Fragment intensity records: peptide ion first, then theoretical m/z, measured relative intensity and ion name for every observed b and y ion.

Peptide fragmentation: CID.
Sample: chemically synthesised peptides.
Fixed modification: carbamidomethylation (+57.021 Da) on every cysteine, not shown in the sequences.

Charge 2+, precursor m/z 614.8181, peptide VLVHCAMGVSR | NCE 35
213.160 / 8 "b2"
262.151 / 4 "y2"
305.163 / 1 "b5 2+"
312.228 / 2 "b3"
361.219 / 2 "y3"
418.241 / 11 "y4"
449.287 / 12 "b4"
459.208 / 100 "y8 2+"
508.742 / 67 "y9 2+"
549.281 / 11 "y5"
565.284 / 16 "y10 2+"
609.318 / 2 "b5"
620.318 / 20 "y6"
680.355 / 5 "b6"
780.349 / 75 "y7"
811.395 / 7 "b7"
868.417 / 2 "b8"
917.408 / 46 "y8"
967.485 / 7 "b9"
1016.476 / 15 "y9"
1054.517 / 2 "b10"

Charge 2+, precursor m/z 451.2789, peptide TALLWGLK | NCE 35
147.113 / 4 "y1"
173.092 / 30 "b2"
260.197 / 2 "y2"
286.176 / 19 "b3"
317.218 / 10 "y3"
365.237 / 16 "y6 2+"
399.260 / 9 "b4"
400.755 / 4 "y7 2+"
503.298 / 23 "y4"
585.340 / 5 "b5"
616.382 / 33 "y5"
642.361 / 3 "b6"
729.466 / 100 "y6"
755.445 / 6 "b7"
800.503 / 2 "y7"

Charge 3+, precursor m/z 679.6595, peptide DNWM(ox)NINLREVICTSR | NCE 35
230.077 / 3 "b2"
262.151 / 1 "y2"
318.660 / 2 "y5 2+"
363.199 / 2 "y3"
416.156 / 5 "b3"
510.766 / 25 "y8 2+"
523.229 / 16 "y4"
563.192 / 6 "b4"
567.308 / 12 "y9 2+"
587.277 / 6 "b9 2+"
624.330 / 42 "y10 2+"
636.313 / 38 "y5"
651.798 / 11 "b10 2+"
701.333 / 9 "b11 2+"
735.382 / 7 "y6"
737.893 / 66 "y12 2+"
757.875 / 6 "b12 2+"
790.319 / 9 "b6"
811.411 / 100 "y13 2+"
837.890 / 2 "b13 2+"
864.424 / 7 "y7"
888.414 / 2 "b14 2+"
904.362 / 64 "b7"
1017.446 / 4 "b8"

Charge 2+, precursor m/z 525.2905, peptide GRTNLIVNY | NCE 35
182.081 / 13 "y1"
214.130 / 11 "b2"
215.114 / 2 "b4 2+"
296.124 / 50 "y2"
328.198 / 3 "b6 2+"
377.732 / 12 "b7 2+"
395.193 / 40 "y3"
429.220 / 1 "b4"
434.754 / 27 "b8 2+"
508.277 / 45 "y4"
542.305 / 16 "b5"
655.389 / 74 "b6"
754.457 / 100 "b7"
868.500 / 29 "b8"

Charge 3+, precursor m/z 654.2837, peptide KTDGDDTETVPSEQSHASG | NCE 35
450.196 / 88 "y9 2+"
458.199 / 3 "y5"
482.199 / 5 "b9 2+"
499.731 / 6 "y10 2+"
517.225 / 9 "b5"
531.733 / 30 "b10 2+"
580.259 / 1 "b11 2+"
586.258 / 2 "y6"
623.775 / 7 "b12 2+"
688.297 / 1 "b13 2+"
715.301 / 2 "y7"
752.326 / 3 "b14 2+"
795.842 / 3 "b15 2+"
802.333 / 3 "y8"
862.342 / 3 "b8"
864.371 / 6 "b16 2+"
899.385 / 100 "y9"
899.890 / 47 "b17 2+"
916.874 / 3 "y18 2+"
943.406 / 1 "b18 2+"
963.390 / 10 "b9"
1062.459 / 34 "b10"

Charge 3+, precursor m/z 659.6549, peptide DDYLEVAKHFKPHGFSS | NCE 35
231.061 / 6 "b2"
394.124 / 21 "b3"
397.172 / 1 "y4"
453.727 / 3 "y8 2+"
507.209 / 6 "b4"
522.257 / 20 "y9 2+"
534.231 / 2 "y5"
536.259 / 3 "b9 2+"
586.304 / 8 "y10 2+"
609.793 / 9 "b10 2+"
621.823 / 38 "y11 2+"
631.283 / 32 "y6"
636.251 / 8 "b5"
671.357 / 19 "y12 2+"
673.841 / 7 "b11 2+"
735.320 / 3 "b6"
735.878 / 93 "y13 2+"
759.378 / 9 "y7"
790.896 / 24 "b13 2+"
792.420 / 100 "y14 2+"
806.357 / 4 "b7"
819.407 / 9 "b14 2+"
873.952 / 57 "y15 2+"
892.941 / 31 "b15 2+"
906.447 / 10 "y8"
931.465 / 3 "y16 2+"
936.457 / 10 "b16 2+"
1043.506 / 10 "y9"
1218.579 / 2 "b10"

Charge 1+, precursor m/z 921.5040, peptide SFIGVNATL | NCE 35
405.213 / 2 "b4"
418.230 / 7 "y4"
504.282 / 19 "b5"
517.298 / 3 "y5"
574.320 / 13 "y6"
618.325 / 12 "b6"
687.404 / 54 "y7"
689.362 / 100 "b7"
790.409 / 83 "b8"
834.472 / 7 "y8"

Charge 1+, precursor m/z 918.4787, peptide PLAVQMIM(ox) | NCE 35
279.137 / 3 "y2"
282.181 / 4 "b3"
381.250 / 8 "b4"
410.178 / 3 "y3"
509.308 / 26 "b5"
538.236 / 15 "y4"
637.305 / 20 "y5"
640.349 / 70 "b6"
708.342 / 8 "y6"
753.433 / 100 "b7"